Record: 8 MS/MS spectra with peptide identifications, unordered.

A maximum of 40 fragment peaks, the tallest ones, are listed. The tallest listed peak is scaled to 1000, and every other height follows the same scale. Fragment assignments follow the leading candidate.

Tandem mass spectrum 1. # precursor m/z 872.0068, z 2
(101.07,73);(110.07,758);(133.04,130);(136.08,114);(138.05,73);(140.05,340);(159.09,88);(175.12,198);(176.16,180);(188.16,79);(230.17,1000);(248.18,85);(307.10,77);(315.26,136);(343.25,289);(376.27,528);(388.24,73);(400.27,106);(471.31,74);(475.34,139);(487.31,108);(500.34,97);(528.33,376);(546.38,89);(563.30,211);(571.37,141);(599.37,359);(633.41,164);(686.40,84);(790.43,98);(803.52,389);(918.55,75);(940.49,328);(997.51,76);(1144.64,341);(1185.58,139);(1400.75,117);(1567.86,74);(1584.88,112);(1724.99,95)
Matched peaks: tag ion 230.17 | y1 376.27 | y6 803.52 | b3 528.33 | b4 599.37 | y9 1144.64 | b7 940.49 | b1 343.25 | y4 633.41 | a4 571.37 | y2 475.34 | a1 315.26 | y12 1400.75 | b2 400.27 | a3 500.34 | y3 546.38 | b8 997.51 | y7 918.55 | imm Q 101.07
Peptide matches:
1. [TMT6plex]-LGQAPEDGISAVK[TMT6plex] (firm, 99%)

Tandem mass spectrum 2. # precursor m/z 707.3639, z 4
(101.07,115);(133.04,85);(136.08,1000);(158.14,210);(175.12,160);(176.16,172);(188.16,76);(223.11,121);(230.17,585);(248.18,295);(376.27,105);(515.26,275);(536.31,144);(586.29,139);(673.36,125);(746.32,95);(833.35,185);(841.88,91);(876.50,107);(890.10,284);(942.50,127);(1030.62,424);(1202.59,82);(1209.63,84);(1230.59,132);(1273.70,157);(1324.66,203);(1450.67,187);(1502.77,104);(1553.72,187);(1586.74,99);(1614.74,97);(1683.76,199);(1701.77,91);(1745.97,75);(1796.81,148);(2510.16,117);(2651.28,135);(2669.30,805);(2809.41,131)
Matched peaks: tag ion 230.17 | y4 1030.62 | b7 1324.66 | b9 1553.72 | y6 1273.70 | b11 1796.81 | y2 536.31 | y3 673.36 | imm Q 101.07 | b3 876.50 | y1 376.27 | y8 1502.77 | imm C(cam) 133.04 | b6 1209.63
Peptide matches:
1. [TMT6plex]-C[Carbamidomethyl]K[TMT6plex]EGFEDNDQDK[TMT6plex]HC[Carbamidomethyl]K[TMT6plex] (firm, 99%)

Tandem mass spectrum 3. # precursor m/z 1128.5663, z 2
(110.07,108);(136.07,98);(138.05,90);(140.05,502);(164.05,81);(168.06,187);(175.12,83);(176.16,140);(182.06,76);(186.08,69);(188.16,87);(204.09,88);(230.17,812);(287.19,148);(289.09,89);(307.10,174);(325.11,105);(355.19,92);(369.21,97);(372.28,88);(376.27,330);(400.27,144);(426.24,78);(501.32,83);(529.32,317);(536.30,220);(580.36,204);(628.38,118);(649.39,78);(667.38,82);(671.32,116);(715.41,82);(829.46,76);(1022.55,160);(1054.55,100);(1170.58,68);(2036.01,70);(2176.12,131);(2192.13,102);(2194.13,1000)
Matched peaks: tag ion 230.17 | y1 376.27 | b3 529.32 | y2 536.30 | y6 1022.55 | b1 287.19 | b2 400.27 | b4 628.38 | a2 372.28 | a3 501.32 | b5 715.41 | y3 649.39 | b6 829.46 | b9-CH4SO 1170.58
Peptide matches:
1. [TMT6plex]-GIEVSNM[Oxidation]EEPFEIC[Carbamidomethyl]K[TMT6plex] (firm, 99%)

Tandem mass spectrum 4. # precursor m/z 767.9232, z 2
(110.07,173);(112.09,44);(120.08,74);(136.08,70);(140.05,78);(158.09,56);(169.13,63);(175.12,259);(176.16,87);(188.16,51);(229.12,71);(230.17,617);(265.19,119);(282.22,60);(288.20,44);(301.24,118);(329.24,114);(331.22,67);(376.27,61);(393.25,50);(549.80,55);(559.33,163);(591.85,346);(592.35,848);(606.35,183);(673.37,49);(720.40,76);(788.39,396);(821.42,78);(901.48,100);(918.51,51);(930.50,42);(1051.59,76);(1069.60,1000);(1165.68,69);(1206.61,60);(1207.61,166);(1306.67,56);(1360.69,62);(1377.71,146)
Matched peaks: tag ion 230.17 | y1 175.12 | a1 301.24 | b1 329.24 | b5 821.42 | imm F 120.08 | y10 1206.61 | y1-NH3 158.09 | y2 288.20 | imm R-NH3 112.09 | y8 930.50
Peptide matches:
1. [TMT6plex]-VFESEINQAIR (good, 90%)

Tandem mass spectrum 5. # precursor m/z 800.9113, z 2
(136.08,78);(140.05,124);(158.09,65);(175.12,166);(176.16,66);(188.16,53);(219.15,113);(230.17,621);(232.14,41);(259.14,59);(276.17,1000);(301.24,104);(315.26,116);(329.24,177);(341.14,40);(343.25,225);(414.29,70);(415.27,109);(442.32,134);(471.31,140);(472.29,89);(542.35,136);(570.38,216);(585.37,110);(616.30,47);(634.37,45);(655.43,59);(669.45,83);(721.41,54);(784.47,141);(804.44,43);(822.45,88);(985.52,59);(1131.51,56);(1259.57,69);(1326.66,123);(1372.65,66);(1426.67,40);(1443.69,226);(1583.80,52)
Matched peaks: y2 276.17 | tag ion 230.17 | b1 343.25 | y1 175.12 | b2 471.31 | a1 315.26 | b5 822.45 | imm Y 136.08 | y1-NH3 158.09 | b6 985.52 | y2-NH3 259.14 | b4 721.41 | y6 616.30 | b3 634.37 | b5-H2O 804.44 | internal-PAGD 341.14
Peptide matches:
1. [TMT6plex]-LQYSTYPAGDTR (firm, 99%)

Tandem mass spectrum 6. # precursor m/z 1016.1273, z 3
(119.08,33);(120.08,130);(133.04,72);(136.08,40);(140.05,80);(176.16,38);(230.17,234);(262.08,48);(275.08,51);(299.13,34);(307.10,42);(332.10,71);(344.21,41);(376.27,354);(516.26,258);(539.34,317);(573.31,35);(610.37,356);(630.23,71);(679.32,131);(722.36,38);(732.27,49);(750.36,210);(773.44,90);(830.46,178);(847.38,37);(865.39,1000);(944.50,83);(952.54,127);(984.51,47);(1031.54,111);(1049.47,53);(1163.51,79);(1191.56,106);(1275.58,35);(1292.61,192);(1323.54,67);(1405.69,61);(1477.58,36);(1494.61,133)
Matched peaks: b6 865.39 | y3 610.37 | y1 376.27 | y2 539.34 | b3 516.26 | tag ion 230.17 | b5 750.36 | y9 1292.61 | y5 830.46 | b12 1494.61 | b4 679.32 | imm F 120.08 | y7 1031.54 | y8 1191.56 | y4 773.44 | y6 944.50 | b9 1163.51 | imm C(cam) 133.04 | internal-PSNC[Carbamidomethyl]NG 630.23 | internal-C[Carbamidomethyl]NG 332.10 | b10 1323.54 | y10 1405.69 | b8 1049.47 | internal-NC[Carbamidomethyl] 275.08 | internal-TC[Carbamidomethyl] 262.08 | b1 344.21 | imm Y 136.08 | a5 722.36 | b6-H2O 847.38 | b12-NH3 1477.58 | y9-NH3 1275.58 | internal-PSN 299.13
Peptide matches:
1. [TMT6plex]-NGDYADPSNC[Carbamidomethyl]NGFITC[Carbamidomethyl]SNGYAYK[TMT6plex] (firm, 99%)

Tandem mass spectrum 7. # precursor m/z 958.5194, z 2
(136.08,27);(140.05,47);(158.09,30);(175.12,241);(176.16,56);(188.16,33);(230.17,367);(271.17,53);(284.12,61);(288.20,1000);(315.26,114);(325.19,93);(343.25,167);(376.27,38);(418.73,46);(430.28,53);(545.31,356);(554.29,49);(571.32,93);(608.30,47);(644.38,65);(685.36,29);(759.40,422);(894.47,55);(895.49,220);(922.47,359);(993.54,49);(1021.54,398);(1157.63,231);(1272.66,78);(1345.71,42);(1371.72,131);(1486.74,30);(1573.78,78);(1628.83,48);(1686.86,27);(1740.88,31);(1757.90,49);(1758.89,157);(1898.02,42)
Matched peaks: y2 288.20 | b5 759.40 | b7 1021.54 | tag ion 230.17 | b6 922.47 | b3 545.31 | y1 175.12 | y10 1157.63 | y8 895.49 | b1 343.25 | y12 1371.72 | a1 315.26 | internal-PLN 325.19 | y5 571.32 | y11 1272.66 | y14 1573.78 | b4 644.38 | internal-PAD 284.12 | a6 894.47 | y2-NH3 271.17 | b2 430.28 | a7 993.54 | y5-NH3 554.29 | b13 1628.83 | internal-PLNPAD 608.30 | b10 1345.71 | y1-NH3 158.09 | y13 1486.74 | y6 685.36 | imm Y 136.08
Peptide matches:
1. [TMT6plex]-LSDVDYVPLNPADIR (firm, 99%)

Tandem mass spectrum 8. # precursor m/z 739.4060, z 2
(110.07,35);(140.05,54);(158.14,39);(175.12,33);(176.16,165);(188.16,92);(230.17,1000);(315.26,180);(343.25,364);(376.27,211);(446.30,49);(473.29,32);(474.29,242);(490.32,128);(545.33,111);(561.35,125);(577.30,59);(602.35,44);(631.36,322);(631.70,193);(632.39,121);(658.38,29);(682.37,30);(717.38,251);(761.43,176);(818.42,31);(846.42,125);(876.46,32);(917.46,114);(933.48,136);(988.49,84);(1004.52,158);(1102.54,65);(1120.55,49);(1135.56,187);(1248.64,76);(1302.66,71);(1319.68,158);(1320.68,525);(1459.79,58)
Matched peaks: tag ion 230.17 | b1 343.25 | b5 717.38 | b2 474.29 | y1 376.27 | y9 1135.56 | a1 315.26 | y5 761.43 | y8 1004.52 | y7 933.48 | y2 490.32 | b6 846.42 | y3 561.35 | y4 632.39 | b7 917.46 | b3 545.33 | b8 988.49 | b9 1102.54 | a2 446.30 | b4 602.35 | y2-NH3 473.29 | y6 876.46 | a6 818.42
Peptide matches:
1. [TMT6plex]-LMAGDEAANK[TMT6plex] (firm, 99%)

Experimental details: The material is from Nematostella vectensis. Enzyme: trypsin. Data acquired on Q Exactive.